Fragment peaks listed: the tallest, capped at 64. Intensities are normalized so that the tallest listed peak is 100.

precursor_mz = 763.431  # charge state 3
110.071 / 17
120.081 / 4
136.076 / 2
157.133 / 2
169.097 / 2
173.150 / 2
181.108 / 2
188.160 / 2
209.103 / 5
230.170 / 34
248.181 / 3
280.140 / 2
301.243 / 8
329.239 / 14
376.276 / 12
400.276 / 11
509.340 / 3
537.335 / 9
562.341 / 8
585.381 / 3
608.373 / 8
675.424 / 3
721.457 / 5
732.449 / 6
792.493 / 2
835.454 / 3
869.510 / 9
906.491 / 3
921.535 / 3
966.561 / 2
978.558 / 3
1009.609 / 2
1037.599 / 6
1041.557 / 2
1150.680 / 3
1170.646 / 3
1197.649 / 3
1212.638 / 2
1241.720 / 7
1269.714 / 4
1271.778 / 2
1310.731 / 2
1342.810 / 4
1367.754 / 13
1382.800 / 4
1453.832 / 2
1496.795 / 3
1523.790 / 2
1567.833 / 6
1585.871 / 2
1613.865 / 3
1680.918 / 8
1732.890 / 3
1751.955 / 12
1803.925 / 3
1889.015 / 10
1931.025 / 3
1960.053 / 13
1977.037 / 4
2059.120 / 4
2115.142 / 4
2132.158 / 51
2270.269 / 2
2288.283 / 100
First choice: no peptide assigned
Neutral mass: 2287.271 Da

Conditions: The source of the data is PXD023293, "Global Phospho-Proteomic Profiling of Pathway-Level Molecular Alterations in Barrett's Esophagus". Sample from Homo sapiens. Sample conditions: material: esophageal biopsy; multiplexed: Barrett's esophagus, paired adjacent normal and non-Barrett's control biopsies. Proteolysis: trypsin. Acquisition instrument: Q Exactive HF-X. Fragment peaks have been charge-reduced to 1+ wherever their charge could be determined.